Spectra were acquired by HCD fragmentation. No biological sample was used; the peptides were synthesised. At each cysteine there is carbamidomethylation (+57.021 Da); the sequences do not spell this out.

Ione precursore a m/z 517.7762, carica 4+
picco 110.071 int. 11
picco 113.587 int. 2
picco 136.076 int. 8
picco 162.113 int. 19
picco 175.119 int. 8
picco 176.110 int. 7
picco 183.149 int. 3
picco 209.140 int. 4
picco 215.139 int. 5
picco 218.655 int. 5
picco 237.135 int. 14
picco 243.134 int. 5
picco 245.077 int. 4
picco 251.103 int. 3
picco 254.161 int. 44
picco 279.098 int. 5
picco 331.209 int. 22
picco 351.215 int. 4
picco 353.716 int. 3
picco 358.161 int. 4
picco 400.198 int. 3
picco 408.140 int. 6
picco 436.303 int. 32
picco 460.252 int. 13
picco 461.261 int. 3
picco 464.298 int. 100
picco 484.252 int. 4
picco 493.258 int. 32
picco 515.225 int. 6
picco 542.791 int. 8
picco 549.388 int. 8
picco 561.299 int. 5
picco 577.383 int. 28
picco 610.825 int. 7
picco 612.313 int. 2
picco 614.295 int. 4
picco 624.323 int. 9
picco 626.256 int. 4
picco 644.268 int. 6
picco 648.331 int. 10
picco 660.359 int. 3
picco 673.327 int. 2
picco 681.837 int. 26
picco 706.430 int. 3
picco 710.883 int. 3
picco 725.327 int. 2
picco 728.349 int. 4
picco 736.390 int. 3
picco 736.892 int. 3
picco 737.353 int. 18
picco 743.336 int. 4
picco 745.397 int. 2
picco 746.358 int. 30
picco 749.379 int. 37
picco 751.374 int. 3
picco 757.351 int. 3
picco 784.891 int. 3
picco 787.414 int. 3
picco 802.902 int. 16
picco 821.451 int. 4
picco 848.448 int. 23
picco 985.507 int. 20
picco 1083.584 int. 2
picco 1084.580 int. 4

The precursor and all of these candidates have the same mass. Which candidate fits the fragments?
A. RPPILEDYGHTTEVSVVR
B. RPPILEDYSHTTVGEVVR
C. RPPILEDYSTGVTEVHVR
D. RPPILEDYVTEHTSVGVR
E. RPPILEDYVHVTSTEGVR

E
Matched fragment ions of the b and y series: 15 for A, 15 for B, 15 for C, 20 for D and 27 for E.

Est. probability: 0.99
Labelled peaks: {"110.07": "imm H", "136.08": "imm Y", "175.12": "y1", "176.11": "b3++", "215.14": "int LE-CO", "237.14": "b2-NH3", "243.13": "int LE", "245.08": "int ED", "251.10": "int DY-CO", "254.16": "b2", "279.10": "int DY", "331.21": "y3", "351.22": "b3", "353.72": "b6++", "358.16": "int LED", "400.20": "int YVH", "408.14": "int EDY", "436.30": "a4", "460.25": "y4", "464.30": "b4", "484.25": "b8-NH3++", "493.26": "y9++", "515.23": "int DYVH", "542.79": "y10++", "549.39": "a5", "561.30": "y5", "577.38": "b5", "610.83": "b10++", "624.32": "y11++", "648.33": "y6", "660.36": "b11++", "673.33": "y12-NH3++", "681.84": "y12++", "706.43": "b6", "710.88": "b12++", "737.35": "y13-H2O++", "745.40": "b13-H2O++", "746.36": "y13++", "749.38": "y7", "802.90": "y14++", "821.45": "b7", "848.45": "y8", "985.51": "y9", "1083.58": "b9", "1084.58": "y10"}